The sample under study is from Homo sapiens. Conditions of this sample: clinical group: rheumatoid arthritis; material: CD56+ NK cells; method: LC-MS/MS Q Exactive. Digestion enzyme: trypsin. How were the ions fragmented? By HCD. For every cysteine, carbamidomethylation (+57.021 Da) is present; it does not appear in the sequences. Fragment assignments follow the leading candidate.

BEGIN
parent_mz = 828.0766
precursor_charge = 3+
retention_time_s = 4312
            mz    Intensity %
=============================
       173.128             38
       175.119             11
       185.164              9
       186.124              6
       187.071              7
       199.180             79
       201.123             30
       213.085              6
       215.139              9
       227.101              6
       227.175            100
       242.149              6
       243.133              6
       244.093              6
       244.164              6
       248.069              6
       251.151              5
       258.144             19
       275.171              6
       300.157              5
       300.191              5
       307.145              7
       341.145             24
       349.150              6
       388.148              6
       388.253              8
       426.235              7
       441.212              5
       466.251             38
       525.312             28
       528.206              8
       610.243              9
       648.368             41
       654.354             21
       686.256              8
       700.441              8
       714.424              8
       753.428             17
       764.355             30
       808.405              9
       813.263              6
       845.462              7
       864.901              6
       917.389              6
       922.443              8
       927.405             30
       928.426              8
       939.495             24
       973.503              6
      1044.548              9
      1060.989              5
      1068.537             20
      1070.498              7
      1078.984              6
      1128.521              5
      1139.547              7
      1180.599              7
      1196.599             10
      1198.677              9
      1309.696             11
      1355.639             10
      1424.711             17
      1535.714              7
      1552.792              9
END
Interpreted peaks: y2 +QK (275.171), y3 +L (388.253), y4 +H (525.312), y5 +E (654.354), y6 +V (753.428), y7 +W (939.495), y8 +E (1068.537), y9 +Q (1196.599), y10 +L (1309.696), y11 +D (1424.711), b2 +IL (227.175), y2-NH3 (258.144), a2 (199.180), int LQ (242.149), int QD (244.093), int SC (248.069), int HL (251.151), int LVS (300.191)
Best hit: ILVSCNNQQDLQEWVEHLQK picked at isotope +1
ID confidence: 0.45
Other possibilities: ILVSCN(deam)NQQDLQEWVEHLQK, 0.15; ILVSCNN(deam)QQDLQEWVEHLQK, 0.15; ILVSCNNQ(deam)QDLQEWVEHLQK, 0.10
Protein match: Rho guanine nucleotide exchange factor 7 (ARHGEF7, Q14155)
Precursor neutral mass: 2481.208 Da (M+1 peak)